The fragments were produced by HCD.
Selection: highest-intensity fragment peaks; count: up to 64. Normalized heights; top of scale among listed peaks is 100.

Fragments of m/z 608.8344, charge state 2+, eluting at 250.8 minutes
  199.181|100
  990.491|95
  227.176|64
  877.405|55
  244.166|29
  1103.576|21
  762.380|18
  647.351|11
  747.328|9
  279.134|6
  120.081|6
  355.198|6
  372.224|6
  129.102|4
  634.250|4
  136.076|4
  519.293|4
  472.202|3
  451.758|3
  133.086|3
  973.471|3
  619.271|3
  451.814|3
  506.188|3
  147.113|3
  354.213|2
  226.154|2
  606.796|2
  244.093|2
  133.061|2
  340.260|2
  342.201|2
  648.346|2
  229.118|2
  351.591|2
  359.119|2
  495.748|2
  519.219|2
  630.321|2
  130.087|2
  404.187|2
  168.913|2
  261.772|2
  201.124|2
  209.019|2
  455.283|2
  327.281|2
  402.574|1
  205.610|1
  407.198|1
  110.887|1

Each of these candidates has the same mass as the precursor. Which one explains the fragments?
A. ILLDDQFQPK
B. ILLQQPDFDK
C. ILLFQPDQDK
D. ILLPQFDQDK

ILLDDQFQPK, option A. Number of matched b and y ions: 13 for A, 7 for B, 7 for C and 7 for D.

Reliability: 0.99
Ion assignments: 147.113 y1 | 244.166 y2 | 372.224 y3 | 519.293 y4 | 647.351 y5 | 762.380 y6 | 877.405 y7 | 990.491 y8 | 495.748 y8++ | 1103.576 y9 | 227.176 b2 | 340.260 b3 | 455.283 b4 | 129.102 y1-H2O | 130.087 y1-NH3 | 226.154 y2-H2O | 354.213 y3-H2O | 355.198 y3-NH3 | 630.321 y5-NH3 | 973.471 y8-NH3 | 199.181 a2 | 201.124 int. LD-CO | 229.118 int. LD | 244.093 int. DQ | 342.201 int. LLD | 359.119 int. DDQ | 472.202 int. LDDQ | 506.188 int. DDQF | 519.219 int. DQFQ | 120.081 imm. F